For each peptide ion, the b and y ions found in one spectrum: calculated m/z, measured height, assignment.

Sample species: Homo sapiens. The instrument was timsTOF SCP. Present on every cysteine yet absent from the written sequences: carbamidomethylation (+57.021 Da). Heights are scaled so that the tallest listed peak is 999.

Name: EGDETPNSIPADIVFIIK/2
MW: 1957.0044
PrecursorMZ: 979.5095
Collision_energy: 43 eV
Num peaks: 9
373.281 999 y3
431.141 118 b4
532.189 945 b5
619.418 601 y5
732.502 849 y6
943.400 516 b9
1015.619 333 y9
1128.703 559 y10
1215.735 419 y11

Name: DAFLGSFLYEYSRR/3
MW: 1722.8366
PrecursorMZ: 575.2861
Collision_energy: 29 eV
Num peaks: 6
334.140 72 b3
610.807 799 y9 2+
639.317 999 y10 2+
695.859 727 y11 2+
769.394 983 y12 2+
873.421 72 y6

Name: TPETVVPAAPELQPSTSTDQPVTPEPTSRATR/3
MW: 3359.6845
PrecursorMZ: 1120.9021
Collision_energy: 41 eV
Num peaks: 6
328.150 999 b3
429.198 799 b4
528.266 807 b5
627.335 807 b6
795.425 692 b8
866.462 622 b9